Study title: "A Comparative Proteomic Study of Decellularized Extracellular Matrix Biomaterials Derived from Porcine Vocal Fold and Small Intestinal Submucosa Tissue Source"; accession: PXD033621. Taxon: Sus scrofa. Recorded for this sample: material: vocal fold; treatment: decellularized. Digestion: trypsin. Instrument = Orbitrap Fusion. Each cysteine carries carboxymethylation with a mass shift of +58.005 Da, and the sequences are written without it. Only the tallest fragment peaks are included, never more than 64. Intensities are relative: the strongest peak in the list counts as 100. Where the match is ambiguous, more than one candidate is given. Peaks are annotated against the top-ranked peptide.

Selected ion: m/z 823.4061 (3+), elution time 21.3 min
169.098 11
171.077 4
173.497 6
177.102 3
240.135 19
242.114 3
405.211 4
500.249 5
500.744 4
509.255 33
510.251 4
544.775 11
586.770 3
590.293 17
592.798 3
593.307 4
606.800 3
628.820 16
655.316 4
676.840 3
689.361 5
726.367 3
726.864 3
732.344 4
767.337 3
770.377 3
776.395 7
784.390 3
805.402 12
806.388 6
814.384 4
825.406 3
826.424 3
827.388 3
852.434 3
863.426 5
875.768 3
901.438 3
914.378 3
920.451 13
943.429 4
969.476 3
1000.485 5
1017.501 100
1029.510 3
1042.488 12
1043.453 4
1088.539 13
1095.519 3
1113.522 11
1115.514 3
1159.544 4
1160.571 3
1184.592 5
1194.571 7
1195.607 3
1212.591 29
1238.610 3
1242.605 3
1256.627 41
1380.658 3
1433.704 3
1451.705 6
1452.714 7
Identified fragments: 1017.501 -> y12, 1256.627 -> y15, 509.255 -> y12 2+, 1212.591 -> b14, 240.135 -> internal PAA, 590.293 -> y7, 628.820 -> y15 2+, 920.451 -> y11, 1088.539 -> y13, 1113.522 -> b13, 544.775 -> y13 2+, 169.098 -> internal PA, 776.395 -> y9, 1194.571 -> b14-H2O, 689.361 -> y8, 1184.592 -> a14, 1000.485 -> y12-NH3, 863.426 -> y10, 500.249 -> y12-H2O 2+, 405.211 -> y5, 500.744 -> y12-NH3 2+, 726.864 -> b17 2+ M+1, 770.377 -> y19-NH3 2+, 242.114 -> internal PGS, 726.367 -> b17 2+, 606.800 -> b14 2+, 969.476 -> b11, 825.406 -> b9, 1095.519 -> b13-H2O, 1238.610 -> y15-H2O, 1433.704 -> b17-H2O
Call: AVKDGEGPASGSGVPAAPGSSVGQGGGSK (90%)
PTMs: none; Calculated mass: 2467.1939 Da; Explained intensity: 74%; Precursor neutral mass: 2467.196 Da; Order not fixed by the main ion series: A1-A9, S10-G11, S12-G13, P15-A16, G23-Q24, G25-K29